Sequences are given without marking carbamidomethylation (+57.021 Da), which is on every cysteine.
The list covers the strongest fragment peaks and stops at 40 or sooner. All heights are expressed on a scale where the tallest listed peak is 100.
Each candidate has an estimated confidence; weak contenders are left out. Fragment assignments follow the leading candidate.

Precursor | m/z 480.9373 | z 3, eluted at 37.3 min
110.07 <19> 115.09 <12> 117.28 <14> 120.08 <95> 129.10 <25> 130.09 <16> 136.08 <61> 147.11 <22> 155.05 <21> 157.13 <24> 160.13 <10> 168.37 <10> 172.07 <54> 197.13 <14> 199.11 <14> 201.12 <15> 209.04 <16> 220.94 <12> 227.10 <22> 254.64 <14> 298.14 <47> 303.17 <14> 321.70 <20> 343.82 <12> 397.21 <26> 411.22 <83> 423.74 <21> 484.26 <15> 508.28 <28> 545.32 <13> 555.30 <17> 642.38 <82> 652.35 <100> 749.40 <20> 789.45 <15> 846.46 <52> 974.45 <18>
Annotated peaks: 110.07 = immonium H, 157.13 = a2, 298.14 = internal PEA, 411.22 = b4, 423.74 = y8(2+), 484.26 = y4, 508.28 = internal PEALP, 555.30 = y5, 652.35 = y6, 749.40 = y7, 789.45 = b8, 846.46 = y8
Top candidate: ALPEALPPPATAHR (0.90)
Chemical formula: C65H105N19O18 | Precursor error: +1.1 ppm | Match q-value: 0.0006 | Taxon: Homo sapiens | Residues the ladder does not order: A1-E4, A5-L6, T11-R14

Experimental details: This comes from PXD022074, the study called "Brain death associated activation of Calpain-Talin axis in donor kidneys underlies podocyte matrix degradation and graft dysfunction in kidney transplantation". Organism of origin: Homo sapiens. Recorded for this sample: run type: fraction series; material: kidney cortex biopsy, pooled; fraction: gel slice 04. Proteins were cut into peptides with trypsin. Data were collected on Q Exactive HF.